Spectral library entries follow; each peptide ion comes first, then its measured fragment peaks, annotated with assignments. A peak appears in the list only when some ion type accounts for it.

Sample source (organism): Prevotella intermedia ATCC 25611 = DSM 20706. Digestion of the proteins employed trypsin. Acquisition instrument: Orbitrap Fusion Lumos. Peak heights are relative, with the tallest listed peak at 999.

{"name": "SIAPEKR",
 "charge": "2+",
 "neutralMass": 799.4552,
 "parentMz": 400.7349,
 "peaks": [[201.123, 999, "b2"], [173.128, 703, "a2"], [86.096, 503, "immonium L/I"], [600.347, 461, "y5"], [175.119, 317, "y1"], [183.112, 295, "b2-H2O"], [529.309, 291, "y4"], [265.158, 259, "y4++"], [84.080, 191, "immonium K-NH3"], [303.214, 154, "y2"], [300.677, 136, "y5++"], [102.055, 77, "immonium E"], [84.044, 64, "immonium E-H2O"], [432.255, 59, "y3"], [512.280, 46, "y4-NH3"]]}
Confidence: high, 98%

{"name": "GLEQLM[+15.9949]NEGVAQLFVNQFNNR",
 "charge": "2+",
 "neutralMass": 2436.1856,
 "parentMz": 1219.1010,
 "peaks": [[1350.691, 999, "y11"], [1038.512, 893, "y8"], [792.377, 831, "y6"], [1506.781, 745, "y13"], [1279.654, 563, "y10"], [891.443, 523, "y7"], [1151.597, 398, "y9"], [678.334, 270, "y5"], [550.271, 269, "y4"], [1635.818, 258, "y14"], [175.118, 219, "y1"], [914.388, 185, "b8-NH3"], [171.112, 181, "b2"], [403.205, 176, "y3"], [258.109, 175, "internal EQ"], [289.162, 167, "y2"], [541.298, 161, "b5"], [1749.875, 160, "y15"], [300.156, 147, "b3"], [143.118, 144, "a2"], [386.179, 129, "y3-NH3"], [1333.673, 127, "y11-NH3"], [775.347, 126, "y6-NH3"], [1449.763, 121, "y12"], [240.097, 120, "internal EQ-H2O"], [1832.898, 114, "y16-CH4SO"], [299.172, 82, "internal VAQ"], [120.081, 75, "immonium F"]]}
Confidence: high, 99%